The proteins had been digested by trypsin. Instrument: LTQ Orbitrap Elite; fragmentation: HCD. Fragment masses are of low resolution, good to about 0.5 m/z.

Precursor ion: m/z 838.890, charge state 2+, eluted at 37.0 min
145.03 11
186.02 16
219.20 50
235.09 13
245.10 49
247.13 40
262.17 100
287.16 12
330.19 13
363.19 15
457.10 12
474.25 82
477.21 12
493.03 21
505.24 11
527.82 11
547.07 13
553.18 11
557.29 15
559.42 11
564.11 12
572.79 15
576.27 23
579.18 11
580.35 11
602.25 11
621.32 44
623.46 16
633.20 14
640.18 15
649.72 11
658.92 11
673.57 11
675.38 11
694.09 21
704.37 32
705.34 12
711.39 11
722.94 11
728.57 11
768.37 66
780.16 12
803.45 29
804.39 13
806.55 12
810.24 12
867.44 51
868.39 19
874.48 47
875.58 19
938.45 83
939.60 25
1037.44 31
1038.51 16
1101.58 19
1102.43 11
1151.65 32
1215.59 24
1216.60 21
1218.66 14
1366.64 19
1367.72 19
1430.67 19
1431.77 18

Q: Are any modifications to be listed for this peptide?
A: Reportable modification: yes; oxidation on M11.

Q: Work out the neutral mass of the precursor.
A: With 1.00728 as the proton mass, (m/z − 1.00728) × 2 = 1675.765 Da.

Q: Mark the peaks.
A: 262.17 -> y2, 474.25 -> y4, 621.32 -> y5, 768.37 -> y6, 867.44 -> y7, 938.45 -> y8, 1101.58 -> y9, 1215.59 -> y10, 1430.67 -> y13, 247.13 -> b2, 576.27 -> b6, 559.42 -> b6-NH3, 219.20 -> a2, 363.19 -> a4, 711.39 -> a7, 868.39 -> y7+i, 939.60 -> y8+i, 1102.43 -> y9+i, 1216.60 -> y10+i, 1431.77 -> y13+i

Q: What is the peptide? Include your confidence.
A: VFSGANYAVFM(ox)PDSR (prob. 99%)

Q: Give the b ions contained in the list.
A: b2 and b6.

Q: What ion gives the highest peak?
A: The ion y2 accounts for m/z 262.17: the last 2 residues (SR), charge 1+.

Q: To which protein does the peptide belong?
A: Uncharacterized protein (Ccel_0297, B8I5A4, Ruminiclostridium cellulolyticum), residues 316 to 330.

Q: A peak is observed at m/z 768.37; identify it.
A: m/z 768.37 = y6; the last 6 residues (FMPDSR), charge 1+.